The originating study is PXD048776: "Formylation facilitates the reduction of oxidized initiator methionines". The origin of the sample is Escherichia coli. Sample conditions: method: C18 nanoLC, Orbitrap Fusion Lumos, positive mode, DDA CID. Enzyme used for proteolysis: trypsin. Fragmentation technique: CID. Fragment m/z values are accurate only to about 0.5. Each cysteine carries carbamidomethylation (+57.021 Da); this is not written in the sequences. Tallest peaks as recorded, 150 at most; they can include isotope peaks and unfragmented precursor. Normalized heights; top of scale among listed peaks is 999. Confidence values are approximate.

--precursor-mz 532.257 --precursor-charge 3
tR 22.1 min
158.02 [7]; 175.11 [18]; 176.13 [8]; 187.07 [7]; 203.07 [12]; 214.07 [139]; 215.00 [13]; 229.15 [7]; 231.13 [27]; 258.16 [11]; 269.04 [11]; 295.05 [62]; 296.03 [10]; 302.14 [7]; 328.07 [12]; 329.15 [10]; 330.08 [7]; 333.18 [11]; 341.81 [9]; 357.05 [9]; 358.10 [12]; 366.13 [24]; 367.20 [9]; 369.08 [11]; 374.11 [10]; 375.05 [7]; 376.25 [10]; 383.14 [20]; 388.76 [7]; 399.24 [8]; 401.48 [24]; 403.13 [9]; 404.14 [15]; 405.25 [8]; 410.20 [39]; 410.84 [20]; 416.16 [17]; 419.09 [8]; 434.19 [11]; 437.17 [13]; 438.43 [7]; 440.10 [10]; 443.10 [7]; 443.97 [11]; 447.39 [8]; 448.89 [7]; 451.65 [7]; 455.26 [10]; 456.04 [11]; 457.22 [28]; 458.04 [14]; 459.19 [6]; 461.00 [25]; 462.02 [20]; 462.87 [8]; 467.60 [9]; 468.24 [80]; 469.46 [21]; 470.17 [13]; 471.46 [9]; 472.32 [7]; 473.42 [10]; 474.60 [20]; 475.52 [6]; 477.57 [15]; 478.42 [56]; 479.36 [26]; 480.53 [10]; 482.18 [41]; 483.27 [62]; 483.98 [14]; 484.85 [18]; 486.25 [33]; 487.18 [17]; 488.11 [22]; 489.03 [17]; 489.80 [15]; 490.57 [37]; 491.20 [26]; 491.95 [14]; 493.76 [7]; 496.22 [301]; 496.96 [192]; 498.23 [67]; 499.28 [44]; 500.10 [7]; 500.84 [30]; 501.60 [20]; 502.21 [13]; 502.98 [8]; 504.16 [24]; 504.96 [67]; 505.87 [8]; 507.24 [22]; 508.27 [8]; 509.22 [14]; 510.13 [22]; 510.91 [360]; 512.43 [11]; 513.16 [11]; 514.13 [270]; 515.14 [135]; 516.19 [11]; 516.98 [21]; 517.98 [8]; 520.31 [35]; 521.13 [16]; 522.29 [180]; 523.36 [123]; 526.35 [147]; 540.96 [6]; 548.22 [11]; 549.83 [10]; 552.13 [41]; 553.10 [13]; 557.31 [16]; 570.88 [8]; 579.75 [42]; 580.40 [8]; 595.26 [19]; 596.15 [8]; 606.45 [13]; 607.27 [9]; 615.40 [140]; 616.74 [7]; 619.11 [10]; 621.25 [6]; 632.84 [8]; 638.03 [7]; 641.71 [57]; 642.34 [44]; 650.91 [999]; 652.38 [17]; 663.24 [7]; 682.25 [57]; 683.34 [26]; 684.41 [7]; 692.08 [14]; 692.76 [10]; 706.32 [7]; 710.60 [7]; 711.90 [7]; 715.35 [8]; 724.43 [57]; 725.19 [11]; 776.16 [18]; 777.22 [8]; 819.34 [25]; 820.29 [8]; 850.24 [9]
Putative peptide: FM[+15.9949]AADSHHSIVHAR (0.99)
Chemical formula: C68H103N23O20S | Theoretical neutral mass: 1593.7470 Da | Intensity explained: 36% | Bonds covered: 10 of 13 | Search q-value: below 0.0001 | Source protein: Sodium/proline symporter (putP, P07117) | Residues: 258-271 | Observed mass: 1593.749 Da | Residues the ladder does not order: S6-H7, H12-R14
Peaks accounted for:
- 383.14: y3
- 482.18: y4
- 682.25: y6
- 819.34: y7
- 410.20: y7^2+
- 522.29: y9^2+
- 579.75: y10^2+
- 615.40: y11^2+
- 650.91: y12^2+
- 724.43: y13^2+
- 295.05: b2
- 552.13: b5
- 457.22: b8^2+
- 500.84: b9^2+
- 526.35: p-H2O^3+
- 553.10: b5 isotope
- 683.34: y6 isotope
- 820.29: y7 isotope